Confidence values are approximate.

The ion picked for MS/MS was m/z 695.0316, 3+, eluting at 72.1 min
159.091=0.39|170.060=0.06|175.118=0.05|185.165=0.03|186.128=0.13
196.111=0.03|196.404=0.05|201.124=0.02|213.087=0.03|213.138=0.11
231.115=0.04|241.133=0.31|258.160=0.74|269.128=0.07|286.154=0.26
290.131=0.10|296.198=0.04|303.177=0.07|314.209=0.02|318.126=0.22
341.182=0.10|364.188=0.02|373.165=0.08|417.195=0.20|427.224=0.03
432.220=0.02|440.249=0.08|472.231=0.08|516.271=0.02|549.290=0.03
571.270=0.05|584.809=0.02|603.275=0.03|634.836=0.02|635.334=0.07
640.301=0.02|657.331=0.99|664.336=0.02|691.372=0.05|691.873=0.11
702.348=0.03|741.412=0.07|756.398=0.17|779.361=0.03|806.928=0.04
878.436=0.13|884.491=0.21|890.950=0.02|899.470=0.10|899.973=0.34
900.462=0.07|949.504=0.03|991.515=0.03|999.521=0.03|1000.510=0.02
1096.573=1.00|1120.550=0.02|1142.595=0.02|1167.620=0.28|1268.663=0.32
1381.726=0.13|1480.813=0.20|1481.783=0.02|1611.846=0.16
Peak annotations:
Imm-W: 159.091
y1: 175.118
int(PD): 213.087
int(MV): 231.115
a2: 258.160
b2: 286.154
int(WM-CO): 290.131
int(VIT-H2O): 296.198
y3: 303.177
int(VIT): 314.209
int(WM): 318.126
int(PDK): 341.182
int(VWM): 417.195
y4: 432.220
int(PDKV): 440.249
b3: 472.231
b4: 603.275
y12^2: 634.836
y6-NH3: 640.301
y6: 657.331
b11^2: 664.336
y13^2: 691.372
b5: 702.348
y7: 756.398
y8: 884.491
b15^2: 890.950
y16^2: 899.470
y9: 999.521
y10: 1096.573
y11: 1167.620
y12: 1268.663
y13: 1381.726
y14: 1480.813
y15: 1611.846
Proposed peptides:
1. WVWMVITAPDKVPQEGAR | secure, 99%
Modifications: none | Precursor mass error: +0.4 ppm | Intensity explained: 75% | Bonds covered: 14 of 17 | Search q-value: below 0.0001 | Source protein: Multicopper oxidase (SMACR_03042, A0A8S8ZTW7) | Location: 579-596 | Species: Sordaria macrospora | Residues the ladder does not order: W1-V2, P13-Q14, G16-A17

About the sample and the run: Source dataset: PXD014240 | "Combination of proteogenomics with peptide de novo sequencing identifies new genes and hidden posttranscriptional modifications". Source species: Sordaria macrospora. The sample: strain: R19027 (wild type); genotype: wild type; genome: PRJNA391581; material: mycelium; time: 7 days; medium: BMM liquid medium; method: trypsin digestion, pH 8. The digestion used trypsin.